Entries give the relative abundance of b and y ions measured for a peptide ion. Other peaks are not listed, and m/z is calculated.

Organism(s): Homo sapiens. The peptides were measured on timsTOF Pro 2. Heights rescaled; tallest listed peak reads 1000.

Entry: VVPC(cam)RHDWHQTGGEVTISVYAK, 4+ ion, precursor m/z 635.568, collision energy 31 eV
199.144   511 (b2+);
340.703   437 (y6++);
381.213   300 (y3+);
391.226   337 (y7++);
480.282   507 (y4+);
567.314   1000 (y5+);
658.309   370 (b10++);
680.398   374 (y6+);
708.833   526 (b11++);
745.386   626 (y14++);
765.855   352 (b13++);
781.445   278 (y7+);
830.376   863 (b14++);
838.426   219 (y15++);
864.414   300 (b7+);
879.910   311 (b15++);
880.514   137 (y8+);
930.434   304 (b16++);
1066.578   170 (y10+);
1123.599   189 (y11+);
1187.553   355 (b9+);
1224.647   296 (y12+)

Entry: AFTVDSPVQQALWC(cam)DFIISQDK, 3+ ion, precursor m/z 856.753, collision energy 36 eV
320.160   513 (b3+);
390.198   309 (y3+);
419.229   612 (b4+);
477.230   250 (y4+);
534.256   375 (b5+);
590.314   803 (y5+);
656.306   540 (y10++);
703.398   553 (y6+);
712.848   658 (y11++);
817.409   585 (b8+);
945.468   776 (b9+);
965.494   460 (y8+);
1018.001   776 (y17++);
1125.525   1000 (y9+);
1144.563   540 (b11+);
1257.647   480 (b12+);
1311.604   697 (y10+);
1443.727   79 (b13+)

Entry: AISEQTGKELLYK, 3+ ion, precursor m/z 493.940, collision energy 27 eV
310.176   458 (y2+);
423.260   338 (y3+);
536.344   171 (y4+);
540.308   560 (y9++);
585.822   602 (b11++);
604.830   898 (y10++);
648.346   1000 (y11++);
665.387   329 (y5+);
704.888   616 (y12++);
850.503   621 (y7+);
951.551   287 (y8+);
1057.552   153 (b10+);
1079.609   310 (y9+)

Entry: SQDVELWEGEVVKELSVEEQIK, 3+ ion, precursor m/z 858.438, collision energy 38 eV
331.125   237 (b3+);
430.193   581 (b4+);
601.835   462 (y10++);
646.341   347 (y5+);
651.369   390 (y11++);
672.320   148 (b6+);
858.399   114 (b7+);
858.457   1000 (y15++);
871.436   428 (b15++);
951.496   318 (y16++);
987.442   331 (b8+);
1008.038   377 (y17++);
1072.560   500 (y18++);
1074.568   385 (y9+);
1122.094   415 (y19++);
1179.607   326 (y20++);
1272.574   42 (b11+)